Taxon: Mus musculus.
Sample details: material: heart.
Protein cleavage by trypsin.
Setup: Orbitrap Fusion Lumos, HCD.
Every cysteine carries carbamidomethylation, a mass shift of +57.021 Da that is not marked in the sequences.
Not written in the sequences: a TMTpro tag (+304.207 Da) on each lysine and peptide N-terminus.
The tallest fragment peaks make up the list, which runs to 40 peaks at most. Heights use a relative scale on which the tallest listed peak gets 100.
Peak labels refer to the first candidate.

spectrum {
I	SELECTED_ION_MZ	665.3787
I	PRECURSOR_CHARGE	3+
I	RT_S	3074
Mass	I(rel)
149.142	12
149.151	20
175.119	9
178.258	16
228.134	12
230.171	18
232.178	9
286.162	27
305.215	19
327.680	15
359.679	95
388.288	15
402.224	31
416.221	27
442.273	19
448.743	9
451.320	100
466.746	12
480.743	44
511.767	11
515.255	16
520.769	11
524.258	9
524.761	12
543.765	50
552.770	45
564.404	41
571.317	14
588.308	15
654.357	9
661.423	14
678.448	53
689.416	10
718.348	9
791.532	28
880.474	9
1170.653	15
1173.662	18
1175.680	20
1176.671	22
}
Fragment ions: 451.320 y1 +K | 564.404 y2 +L | 678.448 y3 +N | 791.532 y4 +I | 442.273 b1 +H | 571.317 b2 +E | 286.162 b2^2 | 718.348 b3 +M(+15.99) | 359.679 b3^2 | 416.221 b4^2 +I | 480.743 b5^2 +E | 524.258 b6^2 +S | 552.770 b7^2 +G | 661.423 y3-NH3 | 654.357 b3-CH4SO | 515.255 b6-H2O^2 | 543.765 b7-H2O^2 | 228.134 internal-IN | 305.215 intact tag
Leading candidate: HEM(+15.99)IESGVINLK
Probability: 99%
Modifications: oxidation on M3
Formula: C75[13C]14H150N18[15N]4O26S
Bond coverage: 11 of 11
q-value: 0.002
Protein match: ATP synthase F(1) complex catalytic subunit beta, mitochondrial (Atp5f1b, P56480)
Measured neutral mass: 1993.114 Da
Peptide ends: one end was not made by the enzyme
Stretches of unproven order: none